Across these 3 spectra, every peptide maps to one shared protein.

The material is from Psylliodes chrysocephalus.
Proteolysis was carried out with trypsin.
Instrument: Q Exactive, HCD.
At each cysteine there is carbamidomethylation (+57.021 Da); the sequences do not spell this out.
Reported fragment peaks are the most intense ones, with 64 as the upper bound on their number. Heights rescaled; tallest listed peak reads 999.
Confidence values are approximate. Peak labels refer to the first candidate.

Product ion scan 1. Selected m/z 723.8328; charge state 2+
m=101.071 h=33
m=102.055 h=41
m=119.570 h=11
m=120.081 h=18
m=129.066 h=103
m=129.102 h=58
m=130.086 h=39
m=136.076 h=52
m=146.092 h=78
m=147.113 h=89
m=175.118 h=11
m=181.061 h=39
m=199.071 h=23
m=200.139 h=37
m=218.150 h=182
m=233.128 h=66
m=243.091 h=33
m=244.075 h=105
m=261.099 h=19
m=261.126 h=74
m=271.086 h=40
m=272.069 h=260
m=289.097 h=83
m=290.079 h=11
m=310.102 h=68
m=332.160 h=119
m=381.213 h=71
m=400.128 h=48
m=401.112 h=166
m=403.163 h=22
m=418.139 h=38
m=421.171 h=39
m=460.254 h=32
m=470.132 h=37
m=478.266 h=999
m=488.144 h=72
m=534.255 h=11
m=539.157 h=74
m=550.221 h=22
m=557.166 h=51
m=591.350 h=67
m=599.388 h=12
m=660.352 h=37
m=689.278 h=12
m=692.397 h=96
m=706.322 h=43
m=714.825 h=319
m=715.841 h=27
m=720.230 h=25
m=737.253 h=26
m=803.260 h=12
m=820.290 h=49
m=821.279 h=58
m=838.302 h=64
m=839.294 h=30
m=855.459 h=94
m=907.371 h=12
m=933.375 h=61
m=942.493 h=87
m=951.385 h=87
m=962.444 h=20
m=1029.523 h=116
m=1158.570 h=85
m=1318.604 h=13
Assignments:
101.071  a1
102.055  E immonium
129.102  y1-H2O
130.086  y1-NH3
136.076  Y immonium
147.113  y1
200.139  y2-H2O
218.150  y2
261.099  a2
271.086  b2-H2O
272.069  b2-NH3
289.097  b2
290.079  int. CE
332.160  int. PYA
381.213  y3
400.128  b3-H2O
401.112  b3-NH3
418.139  b3
460.254  y4-H2O
478.266  y4
488.144  b4-NH3
591.350  y5
692.397  y6
714.825  p-H2O(2+)
737.253  b6-H2O
838.302  b7-H2O
839.294  b7-NH3
855.459  y7
942.493  y8
951.385  b8-H2O
1029.523  y9
1158.570  y10
1318.604  y11
Plausible peptides:
  QCESSYTIPYAK (99%)

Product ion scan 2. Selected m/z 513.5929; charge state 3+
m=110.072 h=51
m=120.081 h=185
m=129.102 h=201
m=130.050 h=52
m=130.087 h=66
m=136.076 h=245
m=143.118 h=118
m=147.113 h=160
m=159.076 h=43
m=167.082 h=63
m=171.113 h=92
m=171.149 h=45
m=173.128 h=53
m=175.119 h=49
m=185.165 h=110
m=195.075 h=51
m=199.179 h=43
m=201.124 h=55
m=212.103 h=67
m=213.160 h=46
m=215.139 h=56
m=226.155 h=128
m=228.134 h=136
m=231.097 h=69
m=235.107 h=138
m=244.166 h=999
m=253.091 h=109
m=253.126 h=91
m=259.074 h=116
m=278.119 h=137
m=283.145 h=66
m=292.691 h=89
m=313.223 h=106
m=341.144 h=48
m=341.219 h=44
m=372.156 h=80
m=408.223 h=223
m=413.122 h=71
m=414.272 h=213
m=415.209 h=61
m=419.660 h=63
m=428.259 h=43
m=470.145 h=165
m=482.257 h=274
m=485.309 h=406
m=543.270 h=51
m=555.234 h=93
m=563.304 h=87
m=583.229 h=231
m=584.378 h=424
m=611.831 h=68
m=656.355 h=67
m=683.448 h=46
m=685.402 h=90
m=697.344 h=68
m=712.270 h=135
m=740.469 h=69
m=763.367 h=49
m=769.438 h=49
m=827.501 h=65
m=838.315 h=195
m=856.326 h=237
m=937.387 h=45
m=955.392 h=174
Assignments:
110.072  H immonium
129.102  y1-H2O
130.087  y1-NH3
143.118  int. GI-CO
147.113  y1
171.113  int. GI
226.155  y2-H2O
228.134  int. VAG
244.166  y2
253.091  b2
292.691  y6(2+)
341.219  int. VAGI
413.122  b3
414.272  y4
419.660  b8-H2O(2+)
470.145  b4
485.309  y5
555.234  a5
583.229  b5
584.378  y6
683.448  y7
712.270  b6
740.469  y8
827.501  y9
838.315  b8-H2O
856.326  b8
937.387  b9-H2O
955.392  b9
Plausible peptides:
  DHCGIESGVVAGIPK (99%)

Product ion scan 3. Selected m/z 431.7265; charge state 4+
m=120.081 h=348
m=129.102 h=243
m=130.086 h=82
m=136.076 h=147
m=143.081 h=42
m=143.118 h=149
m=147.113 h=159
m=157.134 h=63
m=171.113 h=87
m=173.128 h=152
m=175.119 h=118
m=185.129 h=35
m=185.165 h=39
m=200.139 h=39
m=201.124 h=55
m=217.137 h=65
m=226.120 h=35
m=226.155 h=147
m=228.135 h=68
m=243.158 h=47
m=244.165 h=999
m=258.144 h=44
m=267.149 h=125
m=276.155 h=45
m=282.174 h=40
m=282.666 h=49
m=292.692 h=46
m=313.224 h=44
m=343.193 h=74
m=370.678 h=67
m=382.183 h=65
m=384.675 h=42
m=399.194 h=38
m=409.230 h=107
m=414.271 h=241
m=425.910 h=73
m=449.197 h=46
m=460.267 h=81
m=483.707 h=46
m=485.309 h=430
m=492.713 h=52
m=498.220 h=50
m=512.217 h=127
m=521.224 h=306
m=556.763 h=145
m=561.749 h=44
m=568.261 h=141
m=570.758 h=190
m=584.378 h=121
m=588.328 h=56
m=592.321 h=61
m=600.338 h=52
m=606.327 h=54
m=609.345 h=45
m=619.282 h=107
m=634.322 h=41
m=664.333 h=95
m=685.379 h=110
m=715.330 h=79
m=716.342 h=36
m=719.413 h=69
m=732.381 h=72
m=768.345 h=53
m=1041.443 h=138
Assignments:
129.102  y1-H2O
130.086  y1-NH3
143.118  int. GI-CO
147.113  y1
171.113  int. GI
226.155  y2-H2O
228.135  int. VAG
243.158  y5(2+)
244.165  y2
292.692  y6(2+)
384.675  b7(2+)
414.271  y4
449.197  b8(2+)
483.707  b9-H2O(2+)
485.309  y5
492.713  b9(2+)
512.217  b10-H2O(2+)
521.224  b10(2+)
561.749  b11-H2O(2+)
570.758  b11(2+)
584.378  y6
768.345  b7
1041.443  b10
Plausible peptides:
  GKDHCGIESGVVAGIPK (99%)

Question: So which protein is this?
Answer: Peptidase C1A papain C-terminal domain-containing protein (PSYICH_LOCUS7939, A0A9P0G9G2).

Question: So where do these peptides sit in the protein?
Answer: QCESSYTIPYAK (213-224), GKDHCGIESGVVAGIPK (318-334), DHCGIESGVVAGIPK (320-334).

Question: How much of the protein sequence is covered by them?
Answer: Coverage 9% (29/334 residues).